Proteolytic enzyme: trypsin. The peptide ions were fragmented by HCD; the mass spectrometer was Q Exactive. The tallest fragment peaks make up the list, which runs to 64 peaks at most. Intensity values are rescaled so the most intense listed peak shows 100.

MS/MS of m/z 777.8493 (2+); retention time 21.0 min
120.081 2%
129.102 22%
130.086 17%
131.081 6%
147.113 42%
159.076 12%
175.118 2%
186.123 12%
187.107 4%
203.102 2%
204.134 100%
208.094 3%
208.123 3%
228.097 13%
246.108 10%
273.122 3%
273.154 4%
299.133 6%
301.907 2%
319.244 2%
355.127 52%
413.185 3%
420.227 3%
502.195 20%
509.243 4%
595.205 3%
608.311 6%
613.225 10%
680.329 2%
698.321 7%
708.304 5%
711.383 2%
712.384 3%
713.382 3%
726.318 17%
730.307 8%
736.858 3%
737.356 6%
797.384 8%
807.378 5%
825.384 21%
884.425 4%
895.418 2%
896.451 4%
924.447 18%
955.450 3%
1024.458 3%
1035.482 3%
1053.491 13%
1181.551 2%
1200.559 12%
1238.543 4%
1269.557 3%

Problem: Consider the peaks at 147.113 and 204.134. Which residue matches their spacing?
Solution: The spacing of 57.021 matches glycine (G), whose residue mass is 57.021.

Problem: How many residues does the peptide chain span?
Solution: It has 16 residues.

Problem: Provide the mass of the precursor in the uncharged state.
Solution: 1553.684 Da, which is the difference m/z − 1.00728 multiplied by 2.

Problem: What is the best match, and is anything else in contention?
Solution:
1. TGSAGGTGHVVEFC(+47.98)GK | fairly confident, 90%

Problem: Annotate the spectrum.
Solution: immonium F 120.08, y1-H2O 129.10, y1-NH3 130.09, a2 131.08, y1 147.11, b2 159.08, y2-H2O 186.12, y2-NH3 187.11, y2 204.13, b3-H2O 228.10, b3 246.11, b4-H2O 299.13, y3 355.13, y4 502.20, y5-H2O 613.23, a9 698.32, b9-H2O 708.30, b9 726.32, y6 730.31, a10 797.38, b10-H2O 807.38, b10 825.38, a11 896.45, b11 924.45, b12-H2O 1035.48, b12 1053.49, b13 1200.56, y12 1238.54